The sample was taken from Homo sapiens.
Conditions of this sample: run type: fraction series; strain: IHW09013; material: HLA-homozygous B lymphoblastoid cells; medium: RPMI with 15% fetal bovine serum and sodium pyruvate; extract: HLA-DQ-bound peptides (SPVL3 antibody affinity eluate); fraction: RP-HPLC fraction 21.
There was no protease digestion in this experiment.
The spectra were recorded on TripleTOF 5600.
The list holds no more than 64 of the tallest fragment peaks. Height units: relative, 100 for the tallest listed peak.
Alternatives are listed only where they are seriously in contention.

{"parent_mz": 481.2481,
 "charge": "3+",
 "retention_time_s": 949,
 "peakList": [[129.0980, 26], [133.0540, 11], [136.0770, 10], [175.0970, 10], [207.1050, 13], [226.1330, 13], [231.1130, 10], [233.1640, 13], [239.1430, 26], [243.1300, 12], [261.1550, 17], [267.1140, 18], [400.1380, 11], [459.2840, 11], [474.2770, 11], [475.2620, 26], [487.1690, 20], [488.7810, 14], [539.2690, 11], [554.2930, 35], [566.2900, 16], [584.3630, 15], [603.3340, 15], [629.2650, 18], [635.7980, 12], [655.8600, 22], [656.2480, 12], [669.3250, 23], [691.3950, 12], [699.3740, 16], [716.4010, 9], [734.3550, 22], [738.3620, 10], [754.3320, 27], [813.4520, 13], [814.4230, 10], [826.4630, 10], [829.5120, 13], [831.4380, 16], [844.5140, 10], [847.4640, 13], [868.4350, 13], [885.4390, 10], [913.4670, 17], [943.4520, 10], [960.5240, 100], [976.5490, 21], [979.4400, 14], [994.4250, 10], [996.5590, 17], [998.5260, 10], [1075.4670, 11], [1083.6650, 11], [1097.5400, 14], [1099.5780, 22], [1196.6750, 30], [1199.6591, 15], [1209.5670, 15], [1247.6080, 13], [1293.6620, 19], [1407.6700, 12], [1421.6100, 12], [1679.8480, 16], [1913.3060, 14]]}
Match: MNGYFLIERGKN 0.99
PTMs: none
Matched intensity: 19%
Bond coverage: 8 of 11
Protein: Pro-cathepsin H (CTSH, P09668)
Protein positions: 309-320
Order not fixed by the main ion series: G3-Y4, R9-G10, K11-N12
Annotation: imm Y = 136.0770; y2 = 261.1550; y4 = 474.2770; y8²⁺ = 488.7810; y5 = 603.3340; y11²⁺ = 655.8600; y6-NH3 = 699.3740; y6 = 716.4010; y7 = 829.5120; y8 = 976.5490; y10 = 1196.6750; y11-NH3 = 1293.6620